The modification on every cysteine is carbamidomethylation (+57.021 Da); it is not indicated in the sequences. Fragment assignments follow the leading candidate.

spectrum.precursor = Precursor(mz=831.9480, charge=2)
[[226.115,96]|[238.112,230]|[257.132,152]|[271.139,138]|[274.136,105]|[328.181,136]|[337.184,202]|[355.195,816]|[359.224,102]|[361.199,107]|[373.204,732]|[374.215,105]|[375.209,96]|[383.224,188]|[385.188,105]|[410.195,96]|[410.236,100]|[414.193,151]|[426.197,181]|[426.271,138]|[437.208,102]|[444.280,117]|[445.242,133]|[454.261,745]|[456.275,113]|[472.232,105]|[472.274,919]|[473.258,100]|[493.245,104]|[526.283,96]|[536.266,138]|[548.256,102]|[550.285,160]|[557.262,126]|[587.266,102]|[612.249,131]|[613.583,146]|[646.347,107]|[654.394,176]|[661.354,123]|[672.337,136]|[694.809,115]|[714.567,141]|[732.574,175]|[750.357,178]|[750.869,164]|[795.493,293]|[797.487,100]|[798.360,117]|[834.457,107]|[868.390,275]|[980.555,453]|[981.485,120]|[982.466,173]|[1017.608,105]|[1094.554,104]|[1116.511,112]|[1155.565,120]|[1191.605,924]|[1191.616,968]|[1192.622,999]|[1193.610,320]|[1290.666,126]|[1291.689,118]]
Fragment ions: y2 +WR 361.199, y7 868.390, y8 +I 981.485, y9 +L 1094.554, y10 +P 1191.616, y11 +V 1290.666, b3 +ATT 274.136, b4 +V 373.204, b5 +V 472.274, b8 +PLI 795.493, b4-H2O 355.195, b5-H2O 454.261, a5 444.280, y10 13C 1192.622
Hits:
1. ATTVVPLIASDAYWR - 0.99
Modified residues: none | Molecular formula: C77H119N19O22 | Error: +2.2 ppm | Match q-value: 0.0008 | From protein: Deoxyhypusine synthase-like protein (CC_0359, Q9AB72) | Precursor neutral mass: 1661.881 Da | Cleavage: one end was not made by the enzyme | Order not fixed by the main ion series: A1-T3, A9-Y13, W14-R15

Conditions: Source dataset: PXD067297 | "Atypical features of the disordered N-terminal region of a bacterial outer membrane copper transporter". Organism of origin: Caulobacter vibrioides NA1000. The peptides result from digestion with trypsin. Acquired on timsTOF Pro.